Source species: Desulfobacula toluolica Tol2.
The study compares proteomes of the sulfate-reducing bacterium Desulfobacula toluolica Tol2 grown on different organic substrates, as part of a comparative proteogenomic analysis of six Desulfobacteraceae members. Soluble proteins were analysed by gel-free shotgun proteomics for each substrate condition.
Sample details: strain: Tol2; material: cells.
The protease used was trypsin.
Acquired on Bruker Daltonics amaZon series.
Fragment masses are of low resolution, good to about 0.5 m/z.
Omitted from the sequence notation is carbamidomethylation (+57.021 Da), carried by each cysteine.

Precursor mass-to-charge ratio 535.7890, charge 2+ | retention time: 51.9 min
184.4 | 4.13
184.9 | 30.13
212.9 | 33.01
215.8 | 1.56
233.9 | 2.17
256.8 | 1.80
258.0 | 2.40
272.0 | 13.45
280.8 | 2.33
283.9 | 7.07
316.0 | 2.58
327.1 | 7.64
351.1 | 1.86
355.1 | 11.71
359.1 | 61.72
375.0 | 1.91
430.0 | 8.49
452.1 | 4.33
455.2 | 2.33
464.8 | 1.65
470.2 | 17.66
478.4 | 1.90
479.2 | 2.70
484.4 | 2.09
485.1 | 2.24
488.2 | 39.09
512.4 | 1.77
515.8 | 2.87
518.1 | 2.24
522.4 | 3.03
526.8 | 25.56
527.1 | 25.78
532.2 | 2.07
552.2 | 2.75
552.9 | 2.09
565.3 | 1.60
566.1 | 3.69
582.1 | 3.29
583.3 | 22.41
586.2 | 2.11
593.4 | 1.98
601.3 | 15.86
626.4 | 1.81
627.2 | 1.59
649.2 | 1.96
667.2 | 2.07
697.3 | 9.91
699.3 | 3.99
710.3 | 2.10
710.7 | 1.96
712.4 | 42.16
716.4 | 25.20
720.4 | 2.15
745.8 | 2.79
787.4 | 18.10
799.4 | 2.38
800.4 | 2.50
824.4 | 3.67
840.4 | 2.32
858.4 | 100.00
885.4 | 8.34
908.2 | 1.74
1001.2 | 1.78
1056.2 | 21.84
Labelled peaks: 272.0 = y2 +PR | 359.1 = y3 +S | 488.2 = y4 +E | 601.3 = y5 +I | 716.4 = y6 +D | 787.4 = y7 +A | 858.4 = y8 +A | 430.0 = y8²⁺ | 479.2 = y9²⁺ +V | 212.9 = b2 +IV | 355.1 = b4 +AA | 470.2 = b5 +D | 583.3 = b6 +I | 712.4 = b7 +E | 799.4 = b8 +S | 699.3 = y6-NH3 | 840.4 = y8-H2O | 452.1 = b5-H2O | 184.9 = a2 | 327.1 = a4 | 526.8 = precursor-H2O²⁺
Top candidate: IVAADIESPR, 0.99
Elemental formula: C46H79N13O16
Calculated mass: 1069.5768 Da
Mass error: -12.4 ppm
Bonds covered: 8 of 9
Organism: Desulfobacula toluolica
Neutral mass: 1069.563 Da